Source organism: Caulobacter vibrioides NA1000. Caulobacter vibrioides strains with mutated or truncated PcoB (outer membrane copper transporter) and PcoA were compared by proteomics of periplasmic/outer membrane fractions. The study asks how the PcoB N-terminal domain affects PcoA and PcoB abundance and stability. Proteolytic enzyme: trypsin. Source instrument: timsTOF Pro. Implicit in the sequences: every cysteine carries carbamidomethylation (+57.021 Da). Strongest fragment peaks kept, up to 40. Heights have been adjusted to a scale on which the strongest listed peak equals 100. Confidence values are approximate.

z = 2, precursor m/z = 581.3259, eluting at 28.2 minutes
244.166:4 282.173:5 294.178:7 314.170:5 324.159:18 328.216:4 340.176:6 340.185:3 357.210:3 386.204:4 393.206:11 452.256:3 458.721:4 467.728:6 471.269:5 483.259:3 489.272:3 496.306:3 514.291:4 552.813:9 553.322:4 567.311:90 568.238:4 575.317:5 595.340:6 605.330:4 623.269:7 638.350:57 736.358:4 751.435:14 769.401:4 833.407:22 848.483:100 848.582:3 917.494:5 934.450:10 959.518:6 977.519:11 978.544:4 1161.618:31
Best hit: AIEPIAPPEPK
Match confidence: very strong, 99%
Lower-ranked matches: none in contention
PTMs: none
Elemental formula: C54H88N12O16
Precursor error: -5.9 ppm
Taxon: Caulobacter vibrioides
Order not fixed by the main ion series: A1-I2, P7-E9, P10-K11
Peaks accounted for:
848.483	y8+
567.311	y5+
638.350	y6+
751.435	y7+
977.519	y9+
393.206	b4-H2O+
959.518	y9-H2O+
595.340	b6+
314.170	b3+
244.166	y2+
605.330	int. PIAPPE
489.272	y9++
340.185	int. IEP
452.256	y4-H2O+